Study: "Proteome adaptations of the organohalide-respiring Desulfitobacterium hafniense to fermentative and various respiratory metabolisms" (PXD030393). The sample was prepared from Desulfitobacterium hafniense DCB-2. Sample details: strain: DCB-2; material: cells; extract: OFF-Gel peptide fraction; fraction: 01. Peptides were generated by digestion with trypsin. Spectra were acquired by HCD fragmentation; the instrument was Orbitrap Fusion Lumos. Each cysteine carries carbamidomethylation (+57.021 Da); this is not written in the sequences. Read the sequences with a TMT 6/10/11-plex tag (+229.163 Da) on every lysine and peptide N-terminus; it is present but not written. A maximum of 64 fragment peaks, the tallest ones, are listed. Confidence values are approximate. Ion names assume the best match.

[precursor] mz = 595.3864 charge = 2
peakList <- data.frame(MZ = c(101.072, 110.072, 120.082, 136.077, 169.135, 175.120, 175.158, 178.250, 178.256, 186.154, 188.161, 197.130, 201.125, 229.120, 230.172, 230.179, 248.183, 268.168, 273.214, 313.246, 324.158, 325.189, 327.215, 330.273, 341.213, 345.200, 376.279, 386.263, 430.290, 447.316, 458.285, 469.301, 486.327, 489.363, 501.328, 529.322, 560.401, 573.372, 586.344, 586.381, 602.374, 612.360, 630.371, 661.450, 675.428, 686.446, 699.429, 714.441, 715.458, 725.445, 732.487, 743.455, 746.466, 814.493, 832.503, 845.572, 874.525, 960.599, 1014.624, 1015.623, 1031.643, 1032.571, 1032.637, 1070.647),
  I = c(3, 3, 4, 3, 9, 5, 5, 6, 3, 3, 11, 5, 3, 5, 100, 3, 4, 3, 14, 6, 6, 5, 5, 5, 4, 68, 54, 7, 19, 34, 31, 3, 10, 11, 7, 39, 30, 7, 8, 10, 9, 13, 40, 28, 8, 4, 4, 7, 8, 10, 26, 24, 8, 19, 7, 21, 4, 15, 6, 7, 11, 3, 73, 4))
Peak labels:
mz,ion
376.28,y1 +K
447.32,y2 +A
560.40,y3 +L
661.45,y4 +T
732.49,y5 +A
845.57,y6 +L
345.20,b1 +D
458.29,b2 +L
529.32,b3 +A
630.37,b4 +T
743.46,b5 +L
814.49,b6 +A
715.46,y5-NH3
612.36,b4-H2O
725.45,b5-H2O
430.29,a2
501.33,a3
602.37,a4
586.38,precursor-H2O++
230.17,tag ion
Sequence: DLATLAK
Estimated confidence: 99%
Formula: C48[13C]8H98N10[15N]2O15
Calculated mass: 1188.7484 Da
Intensity explained: 64%
Neutral mass: 1188.758 Da